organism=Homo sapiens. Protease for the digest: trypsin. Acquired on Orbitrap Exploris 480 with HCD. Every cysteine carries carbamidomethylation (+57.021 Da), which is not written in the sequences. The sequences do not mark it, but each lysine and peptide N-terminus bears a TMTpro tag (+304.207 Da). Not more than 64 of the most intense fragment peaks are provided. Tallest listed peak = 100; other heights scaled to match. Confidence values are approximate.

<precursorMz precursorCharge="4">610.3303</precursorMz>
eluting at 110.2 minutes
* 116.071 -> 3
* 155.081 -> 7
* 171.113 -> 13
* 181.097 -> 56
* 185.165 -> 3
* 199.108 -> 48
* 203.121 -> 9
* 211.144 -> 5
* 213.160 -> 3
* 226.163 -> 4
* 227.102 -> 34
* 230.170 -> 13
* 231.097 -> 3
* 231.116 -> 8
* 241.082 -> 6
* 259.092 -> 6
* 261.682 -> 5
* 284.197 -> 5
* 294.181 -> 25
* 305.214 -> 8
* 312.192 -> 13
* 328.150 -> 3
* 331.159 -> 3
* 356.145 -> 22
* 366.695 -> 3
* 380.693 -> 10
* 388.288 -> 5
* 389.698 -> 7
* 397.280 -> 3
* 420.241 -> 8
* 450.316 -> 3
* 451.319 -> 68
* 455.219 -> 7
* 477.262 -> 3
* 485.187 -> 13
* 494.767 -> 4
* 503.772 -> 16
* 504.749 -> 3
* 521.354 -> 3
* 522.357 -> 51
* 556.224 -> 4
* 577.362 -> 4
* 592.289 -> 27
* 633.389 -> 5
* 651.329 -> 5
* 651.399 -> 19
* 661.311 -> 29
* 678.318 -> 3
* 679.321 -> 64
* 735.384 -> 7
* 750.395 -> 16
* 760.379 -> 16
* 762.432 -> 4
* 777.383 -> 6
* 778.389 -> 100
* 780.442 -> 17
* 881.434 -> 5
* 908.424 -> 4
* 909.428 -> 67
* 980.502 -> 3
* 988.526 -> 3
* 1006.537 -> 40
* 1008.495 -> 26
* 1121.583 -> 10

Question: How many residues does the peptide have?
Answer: Its length is 17 residues.

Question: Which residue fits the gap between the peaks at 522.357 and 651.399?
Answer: Taking the difference yields 129.042, in agreement with glutamate (E), residue mass 129.043.

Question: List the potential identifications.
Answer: DGDSVMVLPTIPEEEAK (prob. 99%)

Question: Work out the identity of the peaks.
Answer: b5 778.39, y1 451.32, b6 909.43, b4 679.32, internal PT-H2O 181.10, y2 522.36, internal PT 199.11, y6 1006.54, internal PE 227.10, b4-H2O 661.31, b3 592.29, b7 1008.50, internal LPT-H2O 294.18, internal PEE 356.15, y3 651.40, y4 780.44, a5 750.40, y6^2 503.77, b5-H2O 760.38, internal PT-CO 171.11, internal LPT 312.19, internal PEEE 485.19, b8 1121.58, internal VM-CO 203.12, intact tag 305.21, b1 420.24, internal VM 231.12, internal EE 259.09, internal EE-H2O 241.08, a4 651.33, y3-H2O 633.39, y2^2 261.68, internal LP 211.14, a6 881.43, y6-H2O^2 494.77, y4-H2O 762.43, internal PEEEA 556.22, y1^2 226.16, internal VL-CO 185.17, b2 477.26, y6-H2O 988.53, internal VL 213.16, a7 980.50, internal EE-CO 231.10